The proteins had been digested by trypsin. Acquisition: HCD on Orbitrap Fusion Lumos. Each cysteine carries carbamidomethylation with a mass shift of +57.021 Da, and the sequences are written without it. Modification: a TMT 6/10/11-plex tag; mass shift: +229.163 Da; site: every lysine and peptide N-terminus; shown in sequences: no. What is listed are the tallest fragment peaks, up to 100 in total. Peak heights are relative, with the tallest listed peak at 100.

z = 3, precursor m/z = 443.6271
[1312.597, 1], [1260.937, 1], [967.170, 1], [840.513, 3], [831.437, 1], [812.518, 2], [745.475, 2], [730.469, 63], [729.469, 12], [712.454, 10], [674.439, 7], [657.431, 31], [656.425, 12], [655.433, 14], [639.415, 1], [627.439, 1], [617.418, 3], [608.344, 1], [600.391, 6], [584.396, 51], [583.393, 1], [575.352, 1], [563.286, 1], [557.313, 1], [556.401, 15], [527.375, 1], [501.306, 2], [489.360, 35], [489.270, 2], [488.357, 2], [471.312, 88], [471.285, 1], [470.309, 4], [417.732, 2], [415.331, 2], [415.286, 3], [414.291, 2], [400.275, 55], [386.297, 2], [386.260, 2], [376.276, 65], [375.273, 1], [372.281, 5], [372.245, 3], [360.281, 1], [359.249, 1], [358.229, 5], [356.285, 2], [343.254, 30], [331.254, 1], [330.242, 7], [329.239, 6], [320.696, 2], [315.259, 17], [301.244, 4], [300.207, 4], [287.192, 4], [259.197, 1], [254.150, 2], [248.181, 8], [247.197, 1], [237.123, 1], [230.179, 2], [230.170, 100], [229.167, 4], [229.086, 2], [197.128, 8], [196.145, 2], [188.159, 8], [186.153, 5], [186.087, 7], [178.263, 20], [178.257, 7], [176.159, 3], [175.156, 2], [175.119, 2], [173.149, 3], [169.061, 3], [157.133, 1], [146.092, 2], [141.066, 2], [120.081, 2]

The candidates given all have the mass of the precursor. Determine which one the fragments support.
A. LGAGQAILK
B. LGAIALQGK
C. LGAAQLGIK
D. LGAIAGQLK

D
Number of matched b and y ions: 6 for A, 8 for B, 7 for C and 12 for D.

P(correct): 0.99
Matched peaks: 376.276 = y1 | 489.360 = y2 | 617.418 = y3 | 674.439 = y4 | 745.475 = y5 | 343.254 = b1 | 400.275 = b2 | 471.312 = b3 | 584.396 = b4 | 655.433 = b5 | 712.454 = b6 | 840.513 = b7 | 359.249 = y1-NH3 | 600.391 = y3-NH3 | 656.425 = y4-H2O | 315.259 = a1 | 372.281 = a2 | 556.401 = a4 | 627.439 = a5 | 812.518 = a7 | 186.087 = int. GQ | 230.170 = whole tag